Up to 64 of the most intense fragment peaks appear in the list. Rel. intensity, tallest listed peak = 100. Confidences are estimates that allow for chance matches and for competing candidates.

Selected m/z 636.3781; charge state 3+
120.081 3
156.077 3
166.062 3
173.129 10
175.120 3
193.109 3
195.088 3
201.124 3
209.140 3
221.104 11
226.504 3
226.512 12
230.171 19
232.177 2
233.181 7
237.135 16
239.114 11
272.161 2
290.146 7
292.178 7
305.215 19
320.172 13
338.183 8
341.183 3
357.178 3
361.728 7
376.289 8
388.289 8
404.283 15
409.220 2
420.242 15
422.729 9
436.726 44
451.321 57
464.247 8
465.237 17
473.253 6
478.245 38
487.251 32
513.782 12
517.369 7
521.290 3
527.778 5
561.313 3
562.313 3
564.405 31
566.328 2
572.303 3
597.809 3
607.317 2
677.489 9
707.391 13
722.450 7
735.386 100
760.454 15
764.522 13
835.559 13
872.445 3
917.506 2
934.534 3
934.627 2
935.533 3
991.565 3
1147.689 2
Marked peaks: b4 (735.386), y1 (451.321), b5^2 (436.726), b6-H2O^2 (478.245), b6^2 (487.251), y2 (564.405), whole tag (305.215), int(VH) (237.135), b1 (420.242), y4 (764.522), y5 (835.559), int(VHT-H2O) (320.172), a4 (707.391), int(HT-H2O) (221.104), int(HT) (239.114), int(TV-CO) (173.129), y3 (677.489), int(VHT) (338.183), b7-H2O^2 (527.778), int(TV) (201.124), b8^2 (572.303), b2 (521.290), int(VH-CO) (209.140), b5 (872.445), y6 (934.627), int(HTVA) (409.220), int(TVA) (272.161)
Proposed sequence: [+304.2071]-DTDVHTVASLLK[+304.2071]
Chance of being right: 0.99
Other candidates: none
PTMs: a TMTpro tag on the N-terminus and a TMTpro tag on K12
Chemical formula: C72[13C]14H145N17[15N]4O26
Theoretical neutral mass: 1906.1021 Da
Cleavages seen: 10 of 11
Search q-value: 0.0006
Order not fixed by the main ion series: D3-V4

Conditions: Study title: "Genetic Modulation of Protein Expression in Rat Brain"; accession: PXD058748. The specimen is from Rattus norvegicus. Recorded for this sample: material: whole brain. Proteolysis was carried out with trypsin. Precursors were fragmented using HCD; instrument: Orbitrap Fusion.